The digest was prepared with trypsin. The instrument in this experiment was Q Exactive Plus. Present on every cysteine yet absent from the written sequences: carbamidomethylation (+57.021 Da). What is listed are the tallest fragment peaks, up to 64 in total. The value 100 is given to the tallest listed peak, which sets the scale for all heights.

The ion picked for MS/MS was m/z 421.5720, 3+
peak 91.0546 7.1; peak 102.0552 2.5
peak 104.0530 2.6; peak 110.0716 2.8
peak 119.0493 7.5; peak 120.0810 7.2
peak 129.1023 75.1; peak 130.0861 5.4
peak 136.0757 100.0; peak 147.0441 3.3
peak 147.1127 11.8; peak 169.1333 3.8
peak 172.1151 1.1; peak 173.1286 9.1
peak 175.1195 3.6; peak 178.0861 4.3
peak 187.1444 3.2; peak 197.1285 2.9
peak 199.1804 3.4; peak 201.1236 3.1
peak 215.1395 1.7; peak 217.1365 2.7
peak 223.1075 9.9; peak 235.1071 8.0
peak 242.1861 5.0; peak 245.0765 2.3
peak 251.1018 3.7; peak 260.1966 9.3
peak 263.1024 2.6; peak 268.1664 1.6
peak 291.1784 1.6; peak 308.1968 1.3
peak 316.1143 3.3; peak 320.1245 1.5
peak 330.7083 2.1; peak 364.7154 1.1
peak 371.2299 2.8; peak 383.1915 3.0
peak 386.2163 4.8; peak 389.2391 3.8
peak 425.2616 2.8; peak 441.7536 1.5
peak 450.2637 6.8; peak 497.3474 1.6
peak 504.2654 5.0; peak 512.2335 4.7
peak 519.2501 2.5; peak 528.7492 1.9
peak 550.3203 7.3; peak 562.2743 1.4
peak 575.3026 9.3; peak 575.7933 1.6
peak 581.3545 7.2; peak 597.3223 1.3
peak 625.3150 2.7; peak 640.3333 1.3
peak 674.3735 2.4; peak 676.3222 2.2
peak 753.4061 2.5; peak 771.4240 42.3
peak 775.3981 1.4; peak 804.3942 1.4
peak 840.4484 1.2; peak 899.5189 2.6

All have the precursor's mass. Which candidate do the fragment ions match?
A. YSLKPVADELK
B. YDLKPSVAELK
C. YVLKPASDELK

Which one? A, YSLKPVADELK.

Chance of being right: 99%
Assigned peaks: imm E = 102.0552, y1-H2O = 129.1023, y1-NH3 = 130.0861, imm Y = 136.0757, y1 = 147.1127, internal-PV-CO = 169.1333, internal-SL-CO = 173.1286, internal-PV = 197.1285, internal-SL = 201.1236, a2 = 223.1075, y2-H2O = 242.1861, internal-DE = 245.0765, b2 = 251.1018, y2 = 260.1966, internal-PVA = 268.1664, internal-ADE = 316.1143, y3-H2O = 371.2299, internal-PVAD = 383.1915, y7^2 = 386.2163, y3 = 389.2391, y8-NH3^2 = 441.7536, y8^2 = 450.2637, y4 = 504.2654, internal-PVADE = 512.2335, y10^2 = 550.3203, y5 = 575.3026, internal-PVADEL = 625.3150, y6 = 674.3735, y7-H2O = 753.4061, y7 = 771.4240, y8 = 899.5189